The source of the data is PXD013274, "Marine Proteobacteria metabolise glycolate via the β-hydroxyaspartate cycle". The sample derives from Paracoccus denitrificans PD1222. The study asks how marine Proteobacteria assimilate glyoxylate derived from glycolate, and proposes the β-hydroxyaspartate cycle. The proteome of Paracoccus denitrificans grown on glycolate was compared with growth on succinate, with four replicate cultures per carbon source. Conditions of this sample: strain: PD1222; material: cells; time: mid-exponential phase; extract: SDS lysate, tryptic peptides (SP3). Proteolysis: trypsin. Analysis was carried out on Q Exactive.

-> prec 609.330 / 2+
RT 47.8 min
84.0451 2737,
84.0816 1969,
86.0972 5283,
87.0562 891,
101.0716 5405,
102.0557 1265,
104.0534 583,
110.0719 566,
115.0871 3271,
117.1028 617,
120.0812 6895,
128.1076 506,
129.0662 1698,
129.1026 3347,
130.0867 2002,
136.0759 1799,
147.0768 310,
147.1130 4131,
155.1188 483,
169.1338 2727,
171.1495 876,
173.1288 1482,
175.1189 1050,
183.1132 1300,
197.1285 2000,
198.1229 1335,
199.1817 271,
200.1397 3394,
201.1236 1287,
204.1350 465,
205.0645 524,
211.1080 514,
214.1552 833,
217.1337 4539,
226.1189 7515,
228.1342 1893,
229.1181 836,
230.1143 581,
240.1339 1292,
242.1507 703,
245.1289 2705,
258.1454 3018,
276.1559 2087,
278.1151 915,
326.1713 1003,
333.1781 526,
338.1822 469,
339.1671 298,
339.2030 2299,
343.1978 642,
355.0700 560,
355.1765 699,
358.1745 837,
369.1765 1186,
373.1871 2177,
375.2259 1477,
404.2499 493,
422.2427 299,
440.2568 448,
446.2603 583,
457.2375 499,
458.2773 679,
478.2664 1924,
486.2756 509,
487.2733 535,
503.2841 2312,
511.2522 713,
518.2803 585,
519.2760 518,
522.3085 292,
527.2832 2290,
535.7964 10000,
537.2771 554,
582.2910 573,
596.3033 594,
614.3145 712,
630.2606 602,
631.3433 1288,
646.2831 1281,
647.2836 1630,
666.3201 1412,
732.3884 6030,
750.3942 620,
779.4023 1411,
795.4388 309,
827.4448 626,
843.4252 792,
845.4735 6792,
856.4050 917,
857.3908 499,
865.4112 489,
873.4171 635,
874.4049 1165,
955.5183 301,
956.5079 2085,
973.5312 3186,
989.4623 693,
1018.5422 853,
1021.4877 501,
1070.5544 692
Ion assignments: 84.0451 is imm. E-H2O; 84.0816 is imm. K-NH3; 86.0972 is imm. L/I; 101.0716 is imm. Q; 102.0557 is imm. E; 120.0812 is imm. F; 129.0662 is int(GA); 129.1026 is y1-H2O+; 130.0867 is y1-NH3+; 147.1130 is y1+; 198.1229 is int(PQ-CO); 201.1236 is int(VE-CO); 211.1080 is int(VE-H2O); 214.1552 is int(QL-CO); 217.1337 is a2+; 226.1189 is int(PQ); 228.1342 is int(GAV); 229.1181 is int(VE); 230.1143 is int(TQ); 242.1507 is int(QL); 245.1289 is b2+; 258.1454 is y2-H2O+; 276.1559 is y2+; 339.2030 is int(PQL); 343.1978 is int(QLT); 355.1765 is b3-H2O+; 358.1745 is int(TQGA); 373.1871 is b3+; 375.2259 is y3+; 446.2603 is y4+; 458.2773 is a4+; 478.2664 is y9-H2O++; 486.2756 is b4+; 487.2733 is y9++; 503.2841 is y5+; 527.2832 is y10-NH3++; 535.7964 is y10++; 614.3145 is y6-NH3+; 631.3433 is y6+; 732.3884 is y7+; 845.4735 is y8+; 955.5183 is y9-H2O+; 956.5079 is y9-NH3+; 973.5312 is y9+
Hits: {"FPQLTQGAVEK": "99%"}
Modified residues: none | Matched intensity: 69% | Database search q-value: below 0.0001 | Protein: Pseudouridine synthase (Pden_0790, A1B058) | Protein positions: 26-36 | Order not shown by the fragments: none